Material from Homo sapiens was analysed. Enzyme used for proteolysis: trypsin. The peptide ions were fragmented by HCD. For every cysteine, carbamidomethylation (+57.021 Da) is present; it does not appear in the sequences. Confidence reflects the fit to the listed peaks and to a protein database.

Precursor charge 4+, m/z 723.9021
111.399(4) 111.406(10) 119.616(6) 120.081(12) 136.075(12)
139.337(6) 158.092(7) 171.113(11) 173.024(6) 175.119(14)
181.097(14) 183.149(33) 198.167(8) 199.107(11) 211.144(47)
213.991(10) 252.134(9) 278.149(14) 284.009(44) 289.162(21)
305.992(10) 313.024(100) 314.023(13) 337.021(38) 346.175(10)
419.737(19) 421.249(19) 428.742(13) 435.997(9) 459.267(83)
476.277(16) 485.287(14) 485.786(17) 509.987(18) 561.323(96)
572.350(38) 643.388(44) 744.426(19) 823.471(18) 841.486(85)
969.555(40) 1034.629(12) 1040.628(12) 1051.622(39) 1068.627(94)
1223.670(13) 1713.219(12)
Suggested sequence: [Acetyl]-RGHAVPPTLVPLMNGSATPLPTALGLGGR
Probability correct: 90%
Theoretical neutral mass: 2891.5804 Da
Precursor mass error: -0.4 ppm
Protein: Interferon regulatory factor 2-binding protein 2 (IRF2BP2, Q7Z5L9)
Location: 180-208
Fragment matches: 175.119 = y1, 289.162 = y3, 459.267 = y5, 572.350 = y6, 643.388 = y7, 744.426 = y8, 841.486 = y9, 421.249 = y9++, 1051.622 = y11, 158.092 = y1-NH3, 823.471 = y9-H2O